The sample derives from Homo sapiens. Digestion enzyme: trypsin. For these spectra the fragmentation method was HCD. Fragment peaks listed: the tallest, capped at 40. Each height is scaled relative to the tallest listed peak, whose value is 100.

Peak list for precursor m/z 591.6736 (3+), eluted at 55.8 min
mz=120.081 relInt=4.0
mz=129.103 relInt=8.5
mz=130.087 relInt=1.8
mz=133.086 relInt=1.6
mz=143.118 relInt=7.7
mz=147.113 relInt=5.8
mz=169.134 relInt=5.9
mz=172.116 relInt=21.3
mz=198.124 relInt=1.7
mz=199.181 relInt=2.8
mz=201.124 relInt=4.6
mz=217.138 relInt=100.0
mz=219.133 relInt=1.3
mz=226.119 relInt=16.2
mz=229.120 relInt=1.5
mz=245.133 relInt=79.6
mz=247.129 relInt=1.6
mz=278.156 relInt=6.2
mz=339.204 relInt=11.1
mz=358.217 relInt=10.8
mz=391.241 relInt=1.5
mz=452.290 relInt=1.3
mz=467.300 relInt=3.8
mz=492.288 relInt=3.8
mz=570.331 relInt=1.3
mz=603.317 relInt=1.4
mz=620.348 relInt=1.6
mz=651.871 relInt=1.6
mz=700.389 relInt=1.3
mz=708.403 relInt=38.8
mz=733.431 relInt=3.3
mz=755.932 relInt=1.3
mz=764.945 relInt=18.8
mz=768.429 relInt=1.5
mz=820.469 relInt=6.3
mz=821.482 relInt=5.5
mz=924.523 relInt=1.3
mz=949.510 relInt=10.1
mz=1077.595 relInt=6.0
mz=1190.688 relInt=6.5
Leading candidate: MLIPQLKESLQTLMK [99%]
Molecular formula: C79H141N19O22S2 | Calculated monoisotopic mass: 1771.9940 Da | Precursor error: +2.8 ppm | Intensity explained: 86% | Source protein: Mediator of RNA polymerase II transcription subunit 29 (MED29, Q9NX70) | Position in protein: 62-76
Peak assignments: y1 at 147.113, y2 at 278.156, y3 at 391.241, y4 at 492.288, y5 at 620.348, y6 at 733.431, y7 at 820.469, y8 at 949.510, y9 at 1077.595, y10 at 1190.688, y12^2 at 708.403, y13^2 at 764.945, y14^2 at 821.482, b2 at 245.133, b3 at 358.217, y1-H2O at 129.103, y1-NH3 at 130.087, y5-NH3 at 603.317, a2 at 217.138, internal PQ-CO at 198.124, internal SL at 201.124, internal PQ at 226.119, internal IPQ at 339.204, internal LIPQ at 452.290, internal PQLK at 467.300